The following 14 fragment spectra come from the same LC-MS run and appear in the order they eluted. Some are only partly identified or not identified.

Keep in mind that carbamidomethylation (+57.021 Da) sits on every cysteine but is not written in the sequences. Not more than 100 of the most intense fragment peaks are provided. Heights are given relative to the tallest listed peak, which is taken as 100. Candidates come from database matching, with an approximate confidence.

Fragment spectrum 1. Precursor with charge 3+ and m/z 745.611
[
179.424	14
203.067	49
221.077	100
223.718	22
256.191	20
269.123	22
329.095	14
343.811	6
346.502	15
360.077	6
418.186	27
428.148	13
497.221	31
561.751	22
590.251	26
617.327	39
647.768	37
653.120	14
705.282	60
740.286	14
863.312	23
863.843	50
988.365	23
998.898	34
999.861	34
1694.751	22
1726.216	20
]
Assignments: 221.077 is y2; 418.186 is b7^2+; 497.221 is b9^2+; 561.751 is b10^2+; 590.251 is b11^2+; 647.768 is b12^2+; 705.282 is b13^2+; 203.067 is y2-H2O; 269.123 is b2-NH3; 740.286 is b14-NH3^2+
Suggested sequence: ERPEHADSAEGDDSNDSDSSD, probable

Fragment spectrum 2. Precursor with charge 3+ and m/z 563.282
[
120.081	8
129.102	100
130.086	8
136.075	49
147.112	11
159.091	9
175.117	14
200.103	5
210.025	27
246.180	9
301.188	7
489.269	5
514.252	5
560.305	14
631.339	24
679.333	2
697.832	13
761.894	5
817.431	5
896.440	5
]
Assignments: 147.112 is y1; 246.180 is y2; 489.269 is y4; 560.305 is y5; 631.339 is y6; 817.431 is y7; 697.832 is y12^2+; 761.894 is y13^2+; 129.102 is y1-H2O; 130.086 is y1-NH3; 136.075 is imm. Y; 159.091 is imm. W
Suggested sequence: YKGNKDYWAANEVK isolated at M+2, secure

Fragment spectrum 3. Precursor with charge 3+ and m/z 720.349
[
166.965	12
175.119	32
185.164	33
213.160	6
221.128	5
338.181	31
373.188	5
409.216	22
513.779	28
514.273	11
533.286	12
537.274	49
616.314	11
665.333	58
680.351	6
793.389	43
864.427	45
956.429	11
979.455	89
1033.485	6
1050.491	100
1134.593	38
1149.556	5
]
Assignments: 175.119 is y1; 338.181 is y2; 409.216 is y3; 537.274 is y4; 665.333 is y5; 793.389 is y6; 864.427 is y7; 979.455 is y8; 1050.491 is y9; 1149.556 is y10; 213.160 is b2; 373.188 is b3; 616.314 is b6; 185.164 is a2
Suggested sequence: VLCATAM[Oxidation]GSTVADAQQQAYR isolated at M+2, probable

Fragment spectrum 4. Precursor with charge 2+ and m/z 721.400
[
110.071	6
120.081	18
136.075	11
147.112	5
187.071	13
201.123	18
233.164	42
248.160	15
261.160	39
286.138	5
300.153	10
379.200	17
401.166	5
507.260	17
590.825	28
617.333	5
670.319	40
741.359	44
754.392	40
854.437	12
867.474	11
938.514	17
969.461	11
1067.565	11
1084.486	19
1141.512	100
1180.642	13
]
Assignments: 617.333 is y5; 754.392 is y6; 867.474 is y7; 1067.565 is y9; 1180.642 is y10; 590.825 is y10^2+; 261.160 is b2; 938.514 is b8; 233.164 is a2; 201.123 is internal-VT; 110.071 is imm. H; 120.081 is imm. F
Suggested sequence: FLLEALHNQVTR isolated at M+1, secure

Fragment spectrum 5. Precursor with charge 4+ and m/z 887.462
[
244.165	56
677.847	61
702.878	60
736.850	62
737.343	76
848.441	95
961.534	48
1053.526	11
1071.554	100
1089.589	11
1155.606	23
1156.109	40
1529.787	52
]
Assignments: 848.441 is y7; 961.534 is y8; 1089.589 is y9; 702.878 is y12^2+; 1053.526 is y19^2+; 1071.554 is b21^2+; 1155.606 is b23^2+; 1156.109 is b23^2+ isotope
Suggested sequence: LAKGELHVISAHPSPMLSASDPAFQLSDTIEKR isolated at M+1, uncertain

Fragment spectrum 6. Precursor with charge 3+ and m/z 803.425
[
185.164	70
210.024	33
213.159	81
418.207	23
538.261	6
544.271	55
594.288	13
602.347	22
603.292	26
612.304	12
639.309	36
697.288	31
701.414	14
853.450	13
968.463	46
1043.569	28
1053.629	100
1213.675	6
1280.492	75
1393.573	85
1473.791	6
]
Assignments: 1053.629 is y10; 1473.791 is y14; 544.271 is b5; 418.207 is b8^2+; 612.304 is b12^2+; 603.292 is b12-H2O^2+
Suggested sequence: KQATDPGHVSTTMPGNIVDVLVK isolated at M+1, uncertain; alternatively KQASEPGHISTSMPGNIVDVLVK isolated at M+1, outside chance

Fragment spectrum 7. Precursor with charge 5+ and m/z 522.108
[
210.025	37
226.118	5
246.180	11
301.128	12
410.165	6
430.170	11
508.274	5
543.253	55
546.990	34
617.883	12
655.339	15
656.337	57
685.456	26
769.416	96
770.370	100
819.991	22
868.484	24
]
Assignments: 685.456 is y7; 617.883 is y12^2+; 819.991 is y16^2+; 546.990 is y16^3+; 769.416 is b7; 868.484 is b8
Suggested sequence: LVRVEGDVVGAYLHGNKIGAVVVLK isolated at M+1, outside chance; alternatively LVRVEGDVVGAYLHGNKIGVAVVLK isolated at M+1, outside chance

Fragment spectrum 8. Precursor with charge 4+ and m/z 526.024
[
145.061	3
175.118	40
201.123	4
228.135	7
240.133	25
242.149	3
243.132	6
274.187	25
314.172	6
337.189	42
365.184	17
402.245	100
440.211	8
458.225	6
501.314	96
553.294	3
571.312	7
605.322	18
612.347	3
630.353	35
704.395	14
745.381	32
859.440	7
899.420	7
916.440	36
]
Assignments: 175.118 is y1; 274.187 is y2; 402.245 is y3; 501.314 is y4; 630.353 is y5; 745.381 is y6; 916.440 is y8; 145.061 is b2; 458.225 is b5; 571.312 is b6; 612.347 is y5-H2O; 899.420 is y8-NH3; 240.133 is b3-H2O; 440.211 is b5-H2O; 553.294 is b6-H2O; 201.123 is internal-SL; 228.135 is internal-VQ; 242.149 is internal-LQ; 243.132 is internal-LE; 314.172 is internal-LEA
Suggested sequence: GSLEALQGSLGGLGNDEVQVR isolated at M+2, uncertain; alternatively GSLEALNGSLGALGNDEVQVR isolated at M+2, outside chance; alternatively GSLEALNGSLAGLGNDEVQVR isolated at M+2, outside chance

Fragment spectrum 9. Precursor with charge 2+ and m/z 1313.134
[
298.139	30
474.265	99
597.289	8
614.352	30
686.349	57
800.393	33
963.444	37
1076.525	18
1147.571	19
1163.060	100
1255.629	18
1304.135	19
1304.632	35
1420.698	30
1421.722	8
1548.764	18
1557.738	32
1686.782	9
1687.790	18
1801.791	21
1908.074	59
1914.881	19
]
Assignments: 474.265 is y4; 686.349 is y6; 800.393 is y7; 963.444 is y8; 1076.525 is y9; 1147.571 is y10; 1420.698 is y12; 1557.738 is y13; 1686.782 is y14; 1801.791 is y15; 1914.881 is y16; 1163.060 is y20^2+; 597.289 is b6; 1548.764 is b14; 1304.135 is parent-NH3^2+; 298.139 is internal-PAE; 1304.632 is parent-NH3^2+ isotope; 1687.790 is y14 isotope
Suggested sequence: DALPAEILDEHCLAIYNPDGELR isolated at M+1, secure

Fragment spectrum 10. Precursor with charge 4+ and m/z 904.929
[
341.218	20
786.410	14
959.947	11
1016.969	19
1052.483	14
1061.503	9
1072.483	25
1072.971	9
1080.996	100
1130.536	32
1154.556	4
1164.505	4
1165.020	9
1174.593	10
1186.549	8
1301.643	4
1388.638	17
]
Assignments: 1154.556 is y11; 1301.643 is y12; 1388.638 is y13; 959.947 is y18^2+; 1016.969 is y19^2+; 1052.483 is y20^2+; 1080.996 is y21^2+; 1130.536 is y22^2+; 341.218 is b3; 1072.483 is y21-NH3^2+; 1061.503 is b11-H2O
Suggested sequence: NLLDGTFSGSSFQVGANSNESISFGMKDVSATSMK isolated at M+3, favoured; alternatively NLLDGTFSGSSFQVGANSNESISFGMKDVSATAM[Oxidation]K isolated at M+3, outside chance

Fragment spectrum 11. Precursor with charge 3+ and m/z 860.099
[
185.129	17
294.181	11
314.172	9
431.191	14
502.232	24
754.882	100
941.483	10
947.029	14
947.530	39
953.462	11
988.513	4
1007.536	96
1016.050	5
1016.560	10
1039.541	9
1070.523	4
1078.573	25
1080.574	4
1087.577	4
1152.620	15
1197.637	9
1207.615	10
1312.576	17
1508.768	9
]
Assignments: 294.181 is y2; 953.462 is y8; 1312.576 is y11; 1039.541 is b9; 1152.620 is b10
Suggested sequence: KFDTLFSTVLINNMGKESEEFK isolated at M+1, uncertain

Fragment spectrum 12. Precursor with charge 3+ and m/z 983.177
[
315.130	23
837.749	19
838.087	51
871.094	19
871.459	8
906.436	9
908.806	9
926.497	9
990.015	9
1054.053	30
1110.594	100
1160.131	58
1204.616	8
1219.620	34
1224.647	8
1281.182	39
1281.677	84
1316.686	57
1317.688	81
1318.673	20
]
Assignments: 1219.620 is y10; 990.015 is y16^2+; 1054.053 is y17^2+; 1110.594 is y18^2+; 1160.131 is y19^2+; 1281.182 is y21^2+; 1316.686 is y22^2+; 315.130 is b3; 1281.677 is y21^2+ isotope
Suggested sequence: DAQANQVLQQAIQRYPDDLNLLYTR isolated at M+1, probable

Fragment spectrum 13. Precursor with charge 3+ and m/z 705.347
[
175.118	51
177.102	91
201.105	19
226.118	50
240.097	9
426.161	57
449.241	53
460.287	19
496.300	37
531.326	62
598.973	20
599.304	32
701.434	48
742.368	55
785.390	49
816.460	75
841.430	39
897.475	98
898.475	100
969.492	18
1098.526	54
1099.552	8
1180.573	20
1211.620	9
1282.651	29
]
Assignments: 175.118 is y1; 496.300 is y4; 742.368 is y6; 841.430 is y7; 969.492 is y8; 1098.526 is y9; 1211.620 is y10; 1282.651 is y11; 785.390 is y14^2+; 177.102 is a2
Suggested sequence: GFGGPQGMVAIEQVMDHIAR isolated at M+1, probable

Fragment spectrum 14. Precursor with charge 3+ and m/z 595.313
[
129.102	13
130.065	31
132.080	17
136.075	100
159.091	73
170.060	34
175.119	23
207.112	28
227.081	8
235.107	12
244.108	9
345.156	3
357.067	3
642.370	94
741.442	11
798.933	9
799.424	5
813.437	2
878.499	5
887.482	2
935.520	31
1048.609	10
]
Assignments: 175.119 is y1; 642.370 is y5; 741.442 is y6; 878.499 is y7; 935.520 is y8; 1048.609 is y9; 798.933 is y14^2+; 244.108 is b2; 207.112 is internal-FS-CO; 235.107 is internal-FS; 345.156 is internal-SAW; 159.091 is imm. W
Suggested sequence: WGFSAWLGHVPALWR isolated at M+1, secure

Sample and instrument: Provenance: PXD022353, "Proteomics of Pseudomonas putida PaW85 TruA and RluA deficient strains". The material is from Pseudomonas putida KT2440. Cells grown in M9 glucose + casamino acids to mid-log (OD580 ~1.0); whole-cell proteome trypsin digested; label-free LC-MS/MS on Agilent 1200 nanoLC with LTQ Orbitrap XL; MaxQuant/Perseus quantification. Recorded for this sample: strain: PaW85 (KT2440 isogenic); material: whole cells; genotype: rluA deletion; medium: M9 glucose + casamino acids; time: mid-log phase. Proteolysis: trypsin. The instrument in this experiment was LTQ Orbitrap XL.